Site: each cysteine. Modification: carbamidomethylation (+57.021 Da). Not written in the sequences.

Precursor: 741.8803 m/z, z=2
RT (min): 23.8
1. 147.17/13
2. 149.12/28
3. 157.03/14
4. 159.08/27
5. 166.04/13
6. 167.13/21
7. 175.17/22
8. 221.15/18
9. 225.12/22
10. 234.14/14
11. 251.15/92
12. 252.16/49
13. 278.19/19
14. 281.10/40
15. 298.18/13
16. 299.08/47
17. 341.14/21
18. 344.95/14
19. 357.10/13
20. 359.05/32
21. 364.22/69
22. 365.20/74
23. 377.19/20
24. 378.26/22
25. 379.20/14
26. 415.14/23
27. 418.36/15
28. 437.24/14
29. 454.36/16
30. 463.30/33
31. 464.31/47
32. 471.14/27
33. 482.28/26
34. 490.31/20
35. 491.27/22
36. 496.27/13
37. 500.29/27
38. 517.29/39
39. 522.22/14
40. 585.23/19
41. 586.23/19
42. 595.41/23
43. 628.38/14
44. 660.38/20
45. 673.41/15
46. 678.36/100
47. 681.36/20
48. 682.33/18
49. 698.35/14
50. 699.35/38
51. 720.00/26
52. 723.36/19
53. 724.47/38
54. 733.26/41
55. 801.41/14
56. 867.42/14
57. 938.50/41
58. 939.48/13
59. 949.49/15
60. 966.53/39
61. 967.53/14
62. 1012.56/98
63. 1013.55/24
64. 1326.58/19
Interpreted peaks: 175.17: y1, 517.29: y5, 673.41: y7, 801.41: y8, 1012.56: y10, 471.14: b3, 867.42: b7, 966.53: b8, 157.03: y1-18, 500.29: y5-17, 298.18: b2-17, 454.36: b3-17, 949.49: b8-17, 733.26: parent-18^2, 967.53: b8 13C, 1013.55: y10 13C
Candidate sequences:
  WQRPNQGVPSTGR (secure)
Mods: none | Theoretical neutral mass: 1481.7488 Da | Precursor mass error: -1.8 ppm | Bond coverage: 6 of 12 | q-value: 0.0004 | Source protein: PDZ and LIM domain protein 5 (PDLIM5, Q96HC4) | Organism: Homo sapiens | Precursor neutral mass: 1481.746 Da | Cleavage: one end was not made by the enzyme | Order taken from the database: W1-R3, P4-N5, P9-G12

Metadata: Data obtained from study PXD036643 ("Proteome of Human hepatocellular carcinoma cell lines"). In terms of species, the sample is from Homo sapiens. The peptides come from proteins digested with trypsin. The measurements used Q Exactive HF as the mass spectrometer and HCD for fragmentation. Fragment m/z values are accurate only to about 0.5.